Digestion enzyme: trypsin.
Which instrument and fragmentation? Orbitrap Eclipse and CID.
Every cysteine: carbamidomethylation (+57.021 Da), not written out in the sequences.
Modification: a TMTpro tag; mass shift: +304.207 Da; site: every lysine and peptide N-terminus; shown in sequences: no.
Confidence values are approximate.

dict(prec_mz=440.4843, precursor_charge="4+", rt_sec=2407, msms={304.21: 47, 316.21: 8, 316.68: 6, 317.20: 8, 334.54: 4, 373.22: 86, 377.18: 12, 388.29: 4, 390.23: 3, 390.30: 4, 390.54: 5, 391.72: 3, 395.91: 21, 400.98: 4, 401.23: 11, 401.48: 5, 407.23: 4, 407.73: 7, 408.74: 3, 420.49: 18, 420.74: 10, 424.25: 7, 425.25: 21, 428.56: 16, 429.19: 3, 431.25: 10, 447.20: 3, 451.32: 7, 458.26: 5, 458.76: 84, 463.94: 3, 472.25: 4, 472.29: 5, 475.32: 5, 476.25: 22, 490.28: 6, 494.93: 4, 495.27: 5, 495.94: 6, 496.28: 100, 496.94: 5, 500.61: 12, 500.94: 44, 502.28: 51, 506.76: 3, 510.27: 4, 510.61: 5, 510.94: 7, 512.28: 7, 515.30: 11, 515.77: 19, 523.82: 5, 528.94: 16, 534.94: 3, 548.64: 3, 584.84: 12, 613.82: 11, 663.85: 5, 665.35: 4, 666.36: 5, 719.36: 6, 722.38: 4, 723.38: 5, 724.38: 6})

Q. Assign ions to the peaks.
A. 377.18 (y3), 476.25 (y4), 316.68 (y5(2+)), 373.22 (y6(2+)), 475.32 (b2), 316.21 (b3(2+)), 424.25 (b5(2+)), 428.56 (b8(3+)), 528.94 (b11(3+)), 407.73 (y7-H3PO4(2+)), 472.25 (y8-H3PO4(2+)), 515.77 (y9-H3PO4(2+)), 458.76 (b6-H3PO4(2+)), 515.30 (b7-H3PO4(2+)), 390.30 (a1)

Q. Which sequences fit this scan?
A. LGRSES(+79.97)LRVSDR (confidence 0.99)

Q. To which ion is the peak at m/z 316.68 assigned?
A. What appears at m/z 316.68 is y5(2+), namely the last 5 residues (RVSDR), charge 2+.

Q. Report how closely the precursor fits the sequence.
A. Using the theoretical m/z of 440.4850, one obtains an error of -1.7 ppm.

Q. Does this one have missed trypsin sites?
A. The number of missed sites is 2: after R3 and R8.

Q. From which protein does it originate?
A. Isoform 5 of Rho guanine nucleotide exchange factor 1 (Arhgef1, Q61210-5), residues 381 to 392; the same sequence is also encoded elsewhere (other genes: 1).